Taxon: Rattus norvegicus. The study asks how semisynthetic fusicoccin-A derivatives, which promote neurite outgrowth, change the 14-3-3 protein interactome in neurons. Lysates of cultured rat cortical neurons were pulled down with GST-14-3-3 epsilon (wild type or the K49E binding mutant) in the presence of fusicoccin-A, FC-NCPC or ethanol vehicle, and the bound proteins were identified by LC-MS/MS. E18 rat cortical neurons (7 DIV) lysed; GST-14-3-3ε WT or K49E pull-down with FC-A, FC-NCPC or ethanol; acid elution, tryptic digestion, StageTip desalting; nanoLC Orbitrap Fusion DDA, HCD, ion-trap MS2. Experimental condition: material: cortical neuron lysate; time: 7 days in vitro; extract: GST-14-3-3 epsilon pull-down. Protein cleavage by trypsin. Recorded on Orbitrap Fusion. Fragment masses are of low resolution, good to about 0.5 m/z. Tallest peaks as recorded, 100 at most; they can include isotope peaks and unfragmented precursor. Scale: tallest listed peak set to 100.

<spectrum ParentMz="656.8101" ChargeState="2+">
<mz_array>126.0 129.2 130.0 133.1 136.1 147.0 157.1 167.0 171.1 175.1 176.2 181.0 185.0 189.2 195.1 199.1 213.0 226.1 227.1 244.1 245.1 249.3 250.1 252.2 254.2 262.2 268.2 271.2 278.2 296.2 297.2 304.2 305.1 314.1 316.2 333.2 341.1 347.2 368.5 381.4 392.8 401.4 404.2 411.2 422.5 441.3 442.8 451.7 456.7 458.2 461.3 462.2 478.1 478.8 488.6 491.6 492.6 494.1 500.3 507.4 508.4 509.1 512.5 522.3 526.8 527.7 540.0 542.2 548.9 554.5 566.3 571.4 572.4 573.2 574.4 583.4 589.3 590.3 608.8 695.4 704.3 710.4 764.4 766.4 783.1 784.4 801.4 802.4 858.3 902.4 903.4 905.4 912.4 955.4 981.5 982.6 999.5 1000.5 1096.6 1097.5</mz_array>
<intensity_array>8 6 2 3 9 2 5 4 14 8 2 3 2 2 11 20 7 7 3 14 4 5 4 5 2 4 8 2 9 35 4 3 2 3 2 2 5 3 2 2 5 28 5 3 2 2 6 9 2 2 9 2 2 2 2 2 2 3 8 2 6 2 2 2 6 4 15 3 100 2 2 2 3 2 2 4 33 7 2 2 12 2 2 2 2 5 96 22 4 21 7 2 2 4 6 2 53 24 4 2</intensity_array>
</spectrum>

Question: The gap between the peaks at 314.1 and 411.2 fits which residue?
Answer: Subtraction gives 97.1, which matches the residue mass of proline (P) (97.1).

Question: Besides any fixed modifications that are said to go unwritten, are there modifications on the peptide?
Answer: No.

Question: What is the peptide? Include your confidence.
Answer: ESPPTPDQGAASR (prob. 0.99)

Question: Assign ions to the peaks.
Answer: 175.1: y1, 189.2: a2, 199.1: b2-H2O, 262.2: y2, 296.2: b3-H2O, 314.1: b3, 333.2: y3, 401.4: y8++, 404.2: y4, 411.2: b4, 451.7: y9++, 461.3: y5, 462.2: y5 iso1, 500.3: y10++, 540.0: y11-H2O++, 548.9: y11++, 572.4: y6-NH3, 589.3: y6, 590.3: y6 iso1, 704.3: y7, 784.4: y8-NH3, 801.4: y8, 802.4: y8 iso1, 902.4: y9, 903.4: y9 iso1, 981.5: y10-H2O, 999.5: y10, 1000.5: y10 iso1, 1096.6: y11, 1097.5: y11 iso1

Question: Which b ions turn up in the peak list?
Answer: b3 and b4.